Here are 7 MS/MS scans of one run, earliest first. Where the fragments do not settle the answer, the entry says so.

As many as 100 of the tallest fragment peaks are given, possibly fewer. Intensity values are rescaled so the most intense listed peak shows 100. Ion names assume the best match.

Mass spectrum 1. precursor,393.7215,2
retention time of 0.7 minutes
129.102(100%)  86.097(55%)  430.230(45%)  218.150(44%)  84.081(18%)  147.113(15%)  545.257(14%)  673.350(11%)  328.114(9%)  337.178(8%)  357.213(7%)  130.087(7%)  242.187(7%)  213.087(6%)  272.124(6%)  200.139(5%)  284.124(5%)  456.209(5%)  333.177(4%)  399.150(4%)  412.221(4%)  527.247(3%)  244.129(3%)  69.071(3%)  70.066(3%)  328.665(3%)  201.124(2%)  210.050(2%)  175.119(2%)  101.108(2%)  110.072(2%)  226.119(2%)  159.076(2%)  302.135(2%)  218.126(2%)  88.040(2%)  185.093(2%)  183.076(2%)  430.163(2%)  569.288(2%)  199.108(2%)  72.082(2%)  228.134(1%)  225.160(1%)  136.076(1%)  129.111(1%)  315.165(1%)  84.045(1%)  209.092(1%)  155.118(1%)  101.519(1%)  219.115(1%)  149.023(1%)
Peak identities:
- y1 +K, 147.113
- y2 +A, 218.150
- y3 +D, 333.177
- y4 +P, 430.230
- y5 +D, 545.257
- y6 +K, 673.350
- y6++, 337.178
- b2 +IK, 242.187
- b3 +D, 357.213
- b5 +PD, 569.288
- y1-H2O, 129.102
- y1-NH3, 130.087
- y2-H2O, 200.139
- y2-NH3, 201.124
- y3-H2O, 315.165
- y4-H2O, 412.221
- y5-H2O, 527.247
- y6-NH3++, 328.665
- b2-NH3, 225.160
- internal DP-CO, 185.093
- internal DP, 213.087
- internal KD, 244.129
- internal PDA, 284.124
- internal DPD, 328.114
- internal DPDA, 399.150
- internal KDPD, 456.209
- immonium P, 70.066
- immonium K-NH3, 84.081
- immonium L/I, 86.097
- immonium D, 88.040
- immonium K, 101.108
Proposed peptide: IKDPDAK [95%]
Modifications: none | Monoisotopic mass: 785.4283 Da | Explained intensity: 91% | Source protein: Calreticulin (crt-1, P27798) | Observed mass: 785.428 Da

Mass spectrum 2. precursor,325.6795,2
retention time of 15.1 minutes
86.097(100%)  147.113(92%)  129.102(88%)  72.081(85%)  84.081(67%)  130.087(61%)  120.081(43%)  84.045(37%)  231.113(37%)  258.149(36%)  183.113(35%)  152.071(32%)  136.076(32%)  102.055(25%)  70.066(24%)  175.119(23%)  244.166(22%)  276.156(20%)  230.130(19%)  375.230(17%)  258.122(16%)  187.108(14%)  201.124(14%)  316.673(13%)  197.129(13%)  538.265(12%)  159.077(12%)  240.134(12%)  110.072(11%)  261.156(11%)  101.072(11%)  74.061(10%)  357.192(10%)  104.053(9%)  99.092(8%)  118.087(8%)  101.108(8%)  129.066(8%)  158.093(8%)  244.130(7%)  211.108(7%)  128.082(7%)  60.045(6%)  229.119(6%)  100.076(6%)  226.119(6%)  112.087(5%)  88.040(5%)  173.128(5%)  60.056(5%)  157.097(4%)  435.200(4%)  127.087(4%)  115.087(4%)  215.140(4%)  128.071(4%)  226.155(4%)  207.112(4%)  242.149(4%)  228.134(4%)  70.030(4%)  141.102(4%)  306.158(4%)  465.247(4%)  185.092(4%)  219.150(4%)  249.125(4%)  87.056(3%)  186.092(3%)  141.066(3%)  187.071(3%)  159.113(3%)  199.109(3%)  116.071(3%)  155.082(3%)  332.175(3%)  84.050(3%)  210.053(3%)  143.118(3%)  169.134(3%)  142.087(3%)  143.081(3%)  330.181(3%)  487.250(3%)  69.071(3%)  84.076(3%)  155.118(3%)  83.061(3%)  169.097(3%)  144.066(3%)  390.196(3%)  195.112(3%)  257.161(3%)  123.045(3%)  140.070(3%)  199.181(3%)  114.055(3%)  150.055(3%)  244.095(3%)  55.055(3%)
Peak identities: no assignments
Proposed peptide: unassigned
Observed mass: 649.344 Da

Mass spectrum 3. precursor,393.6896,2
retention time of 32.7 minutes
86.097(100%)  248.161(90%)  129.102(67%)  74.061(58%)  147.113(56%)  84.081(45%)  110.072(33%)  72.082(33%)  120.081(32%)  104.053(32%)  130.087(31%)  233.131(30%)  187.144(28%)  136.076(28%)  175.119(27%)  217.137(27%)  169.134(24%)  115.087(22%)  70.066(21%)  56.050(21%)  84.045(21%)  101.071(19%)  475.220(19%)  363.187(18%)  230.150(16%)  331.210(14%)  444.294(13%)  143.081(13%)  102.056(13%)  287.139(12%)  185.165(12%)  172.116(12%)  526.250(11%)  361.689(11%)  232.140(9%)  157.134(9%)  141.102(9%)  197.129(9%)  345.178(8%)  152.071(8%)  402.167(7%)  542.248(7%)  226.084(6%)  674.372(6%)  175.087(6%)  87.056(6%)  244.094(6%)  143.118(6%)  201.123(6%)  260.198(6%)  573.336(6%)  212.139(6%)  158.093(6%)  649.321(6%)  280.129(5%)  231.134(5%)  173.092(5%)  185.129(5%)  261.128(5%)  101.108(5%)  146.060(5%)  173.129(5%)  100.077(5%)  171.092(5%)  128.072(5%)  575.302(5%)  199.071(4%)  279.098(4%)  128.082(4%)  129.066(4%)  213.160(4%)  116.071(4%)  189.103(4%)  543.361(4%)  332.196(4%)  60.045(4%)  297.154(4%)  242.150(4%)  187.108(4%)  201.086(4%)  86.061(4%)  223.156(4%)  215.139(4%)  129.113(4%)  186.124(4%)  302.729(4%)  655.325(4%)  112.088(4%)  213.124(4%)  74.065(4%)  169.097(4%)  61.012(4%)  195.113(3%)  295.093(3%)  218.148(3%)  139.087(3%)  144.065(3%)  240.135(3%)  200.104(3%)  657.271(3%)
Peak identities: no assignments
Proposed peptide: no confident match
Observed mass: 785.365 Da

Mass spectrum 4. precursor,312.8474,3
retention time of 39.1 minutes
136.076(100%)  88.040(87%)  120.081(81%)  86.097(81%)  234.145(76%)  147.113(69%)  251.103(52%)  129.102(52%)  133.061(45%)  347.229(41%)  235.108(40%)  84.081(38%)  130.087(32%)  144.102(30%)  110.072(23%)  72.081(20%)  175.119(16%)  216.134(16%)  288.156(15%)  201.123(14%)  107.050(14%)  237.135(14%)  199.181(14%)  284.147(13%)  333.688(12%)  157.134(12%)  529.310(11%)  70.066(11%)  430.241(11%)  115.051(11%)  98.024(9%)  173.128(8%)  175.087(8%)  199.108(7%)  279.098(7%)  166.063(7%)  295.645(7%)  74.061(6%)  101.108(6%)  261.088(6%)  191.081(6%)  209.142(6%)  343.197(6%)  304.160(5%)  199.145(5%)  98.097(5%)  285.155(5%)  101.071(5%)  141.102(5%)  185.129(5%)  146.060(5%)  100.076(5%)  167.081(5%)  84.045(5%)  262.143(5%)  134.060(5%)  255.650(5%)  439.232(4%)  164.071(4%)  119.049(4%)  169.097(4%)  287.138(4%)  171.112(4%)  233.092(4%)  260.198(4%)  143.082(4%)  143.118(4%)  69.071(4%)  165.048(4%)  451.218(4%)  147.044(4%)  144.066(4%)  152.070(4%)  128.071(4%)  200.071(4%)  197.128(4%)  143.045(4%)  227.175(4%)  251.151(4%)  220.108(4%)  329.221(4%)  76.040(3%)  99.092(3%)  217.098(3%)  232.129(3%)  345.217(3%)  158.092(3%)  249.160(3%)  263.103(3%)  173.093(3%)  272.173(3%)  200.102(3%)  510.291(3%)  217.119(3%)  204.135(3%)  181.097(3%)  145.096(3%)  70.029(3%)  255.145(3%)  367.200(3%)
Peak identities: no assignments
Proposed peptide: unidentified
Observed mass: 935.520 Da

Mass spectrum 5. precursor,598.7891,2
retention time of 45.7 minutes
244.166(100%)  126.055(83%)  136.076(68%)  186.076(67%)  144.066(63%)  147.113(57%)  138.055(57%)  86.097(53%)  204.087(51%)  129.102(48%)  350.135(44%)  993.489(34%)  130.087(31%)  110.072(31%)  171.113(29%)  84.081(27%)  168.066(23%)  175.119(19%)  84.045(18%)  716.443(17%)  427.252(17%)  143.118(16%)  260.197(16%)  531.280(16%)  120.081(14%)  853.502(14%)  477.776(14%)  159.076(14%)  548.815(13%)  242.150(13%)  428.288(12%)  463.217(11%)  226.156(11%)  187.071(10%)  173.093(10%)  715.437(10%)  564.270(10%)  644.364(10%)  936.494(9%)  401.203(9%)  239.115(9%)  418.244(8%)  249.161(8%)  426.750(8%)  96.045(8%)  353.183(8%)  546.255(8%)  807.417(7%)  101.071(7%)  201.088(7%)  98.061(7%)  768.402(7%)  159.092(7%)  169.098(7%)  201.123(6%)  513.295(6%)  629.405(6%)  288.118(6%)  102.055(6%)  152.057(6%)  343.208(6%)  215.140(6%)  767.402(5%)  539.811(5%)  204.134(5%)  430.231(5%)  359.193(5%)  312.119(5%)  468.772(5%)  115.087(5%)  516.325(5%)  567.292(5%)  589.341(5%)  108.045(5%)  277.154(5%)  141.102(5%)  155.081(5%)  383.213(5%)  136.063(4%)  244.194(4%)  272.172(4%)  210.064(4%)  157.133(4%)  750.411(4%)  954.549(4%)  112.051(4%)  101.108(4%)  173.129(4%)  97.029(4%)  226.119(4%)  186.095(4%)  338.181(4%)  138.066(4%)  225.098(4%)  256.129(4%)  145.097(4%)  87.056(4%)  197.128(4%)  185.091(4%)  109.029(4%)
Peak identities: no assignments
Proposed peptide: unidentified
Observed mass: 1195.564 Da

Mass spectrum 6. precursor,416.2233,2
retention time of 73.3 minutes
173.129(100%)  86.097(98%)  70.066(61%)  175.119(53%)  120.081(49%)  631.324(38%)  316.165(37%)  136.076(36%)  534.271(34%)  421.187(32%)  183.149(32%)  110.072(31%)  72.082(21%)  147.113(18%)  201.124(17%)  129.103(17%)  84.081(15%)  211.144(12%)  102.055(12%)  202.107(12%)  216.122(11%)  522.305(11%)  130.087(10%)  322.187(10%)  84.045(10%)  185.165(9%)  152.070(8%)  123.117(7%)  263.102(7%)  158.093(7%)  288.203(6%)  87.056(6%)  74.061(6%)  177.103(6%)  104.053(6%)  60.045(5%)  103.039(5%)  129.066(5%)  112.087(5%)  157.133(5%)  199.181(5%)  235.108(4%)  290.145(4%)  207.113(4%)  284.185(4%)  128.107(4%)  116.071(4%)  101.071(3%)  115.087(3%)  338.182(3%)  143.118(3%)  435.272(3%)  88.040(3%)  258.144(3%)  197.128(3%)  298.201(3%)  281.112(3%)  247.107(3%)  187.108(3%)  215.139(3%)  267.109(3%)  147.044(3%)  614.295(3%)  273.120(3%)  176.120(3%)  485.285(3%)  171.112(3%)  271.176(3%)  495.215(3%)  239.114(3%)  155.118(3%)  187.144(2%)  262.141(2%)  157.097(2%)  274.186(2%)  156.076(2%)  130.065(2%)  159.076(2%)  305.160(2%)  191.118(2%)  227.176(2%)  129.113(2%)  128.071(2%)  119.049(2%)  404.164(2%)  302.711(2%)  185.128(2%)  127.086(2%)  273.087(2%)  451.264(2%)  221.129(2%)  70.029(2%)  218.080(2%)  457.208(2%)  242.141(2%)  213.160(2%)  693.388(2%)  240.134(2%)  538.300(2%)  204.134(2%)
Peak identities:
- y1 +R, 175.119
- y2 +D, 290.145
- y3 +M, 421.187
- y4 +L, 534.271
- y5 +P, 631.324
- y5++, 316.165
- b2 +SL, 201.124
- y1-NH3, 158.093
- y2-NH3, 273.120
- y3-NH3, 404.164
- y5-NH3, 614.295
- a1, 60.045
- a2, 173.129
- internal LP-CO, 183.149
- internal LP, 211.144
- immonium P, 70.066
- immonium L/I, 86.097
- immonium D, 88.040
- immonium M, 104.053
- immonium R-NH3, 112.087
- immonium R, 129.113
- y1 isotope, 176.120
Proposed peptide: SLPLMDR [85%]
Modifications: none | Monoisotopic mass: 830.4320 Da | Explained intensity: 54% | Source protein: Protein lgg-2 (lgg-2, Q23536) | Observed mass: 830.432 Da

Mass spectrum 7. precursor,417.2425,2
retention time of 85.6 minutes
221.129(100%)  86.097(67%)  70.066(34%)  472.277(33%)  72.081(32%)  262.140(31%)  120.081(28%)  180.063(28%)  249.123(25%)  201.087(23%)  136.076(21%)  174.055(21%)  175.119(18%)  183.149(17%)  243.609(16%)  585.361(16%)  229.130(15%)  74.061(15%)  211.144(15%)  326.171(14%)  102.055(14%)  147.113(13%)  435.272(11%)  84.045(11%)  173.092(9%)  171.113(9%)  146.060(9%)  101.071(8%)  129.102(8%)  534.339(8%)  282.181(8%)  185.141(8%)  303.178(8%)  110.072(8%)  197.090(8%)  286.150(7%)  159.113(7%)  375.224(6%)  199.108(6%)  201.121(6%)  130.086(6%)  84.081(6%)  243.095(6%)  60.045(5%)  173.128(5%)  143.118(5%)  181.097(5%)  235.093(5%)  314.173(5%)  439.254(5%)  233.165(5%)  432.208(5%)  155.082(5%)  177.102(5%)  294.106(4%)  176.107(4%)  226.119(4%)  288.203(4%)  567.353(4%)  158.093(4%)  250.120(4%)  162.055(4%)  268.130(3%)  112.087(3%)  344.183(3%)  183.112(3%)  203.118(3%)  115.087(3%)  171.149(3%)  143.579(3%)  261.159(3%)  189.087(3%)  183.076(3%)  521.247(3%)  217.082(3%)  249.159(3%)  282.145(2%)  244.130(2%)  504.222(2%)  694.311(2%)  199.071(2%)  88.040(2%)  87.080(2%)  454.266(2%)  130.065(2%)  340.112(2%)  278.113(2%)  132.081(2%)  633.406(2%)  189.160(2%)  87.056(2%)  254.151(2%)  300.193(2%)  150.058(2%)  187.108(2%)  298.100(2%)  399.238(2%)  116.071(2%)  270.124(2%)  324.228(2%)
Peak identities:
- y1 +K, 147.113
- y2 +D, 262.140
- y3 +I, 375.224
- y4 +P, 472.277
- y5 +L, 585.361
- b2 +TF, 249.123
- y1-H2O, 129.102
- y1-NH3, 130.086
- y2-H2O, 244.130
- y4-H2O, 454.266
- y5-H2O, 567.353
- a1, 74.061
- a2, 221.129
- internal LP-CO, 183.149
- internal LP, 211.144
- internal FL-CO, 233.165
- internal FL, 261.159
- internal LPI, 324.228
- internal PID, 326.171
- internal LPID, 439.254
- immonium P, 70.066
- immonium K-NH3, 84.081
- immonium L/I, 86.097
- immonium D, 88.040
- immonium F, 120.081
Proposed peptide: TFLPIDK [80%]; or TFIPLDK [5%]
The sequence fits with Ile and with Leu.
Observed mass: 832.470 Da

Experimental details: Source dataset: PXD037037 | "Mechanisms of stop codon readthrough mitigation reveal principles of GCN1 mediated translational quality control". Species in the dataset: Caenorhabditis elegans and Homo sapiens. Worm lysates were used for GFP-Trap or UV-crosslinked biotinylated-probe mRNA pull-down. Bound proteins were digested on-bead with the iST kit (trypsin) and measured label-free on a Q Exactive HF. Proteolytic enzyme: trypsin. The measurements used Q Exactive HF as the mass spectrometer and HCD for fragmentation.